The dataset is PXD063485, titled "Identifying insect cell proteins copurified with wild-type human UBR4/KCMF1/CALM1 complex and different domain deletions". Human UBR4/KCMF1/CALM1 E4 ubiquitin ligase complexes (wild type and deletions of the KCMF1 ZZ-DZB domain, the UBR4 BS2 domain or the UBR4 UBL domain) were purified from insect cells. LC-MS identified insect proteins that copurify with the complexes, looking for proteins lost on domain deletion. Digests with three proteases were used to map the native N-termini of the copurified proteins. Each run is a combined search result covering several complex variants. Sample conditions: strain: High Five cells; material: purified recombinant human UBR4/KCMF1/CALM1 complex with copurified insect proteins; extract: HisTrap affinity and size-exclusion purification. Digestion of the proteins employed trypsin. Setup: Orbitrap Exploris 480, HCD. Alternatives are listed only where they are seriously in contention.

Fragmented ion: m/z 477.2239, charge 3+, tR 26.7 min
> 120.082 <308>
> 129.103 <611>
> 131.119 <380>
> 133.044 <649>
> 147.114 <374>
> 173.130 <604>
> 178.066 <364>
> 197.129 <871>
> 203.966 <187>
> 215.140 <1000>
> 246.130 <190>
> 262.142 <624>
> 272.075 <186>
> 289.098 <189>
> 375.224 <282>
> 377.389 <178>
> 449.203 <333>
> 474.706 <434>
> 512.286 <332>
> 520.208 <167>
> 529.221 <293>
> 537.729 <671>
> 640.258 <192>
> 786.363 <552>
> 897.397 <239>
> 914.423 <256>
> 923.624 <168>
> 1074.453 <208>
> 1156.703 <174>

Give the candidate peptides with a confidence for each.
ELLC[+57.0215]QNC[+57.0215]HLDK - secure, 99%

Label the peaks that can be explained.
129.103 -> y1-H2O | 133.044 -> immonium C(cam) | 147.114 -> y1 | 215.140 -> a2 | 262.142 -> y2 | 289.098 -> int(C[+57.0215]Q) | 375.224 -> y3 | 449.203 -> y7-NH3++ | 512.286 -> y4 | 529.221 -> y8-NH3++ | 537.729 -> y8++ | 786.363 -> y6 | 897.397 -> y7-NH3 | 914.423 -> y7 | 1074.453 -> y8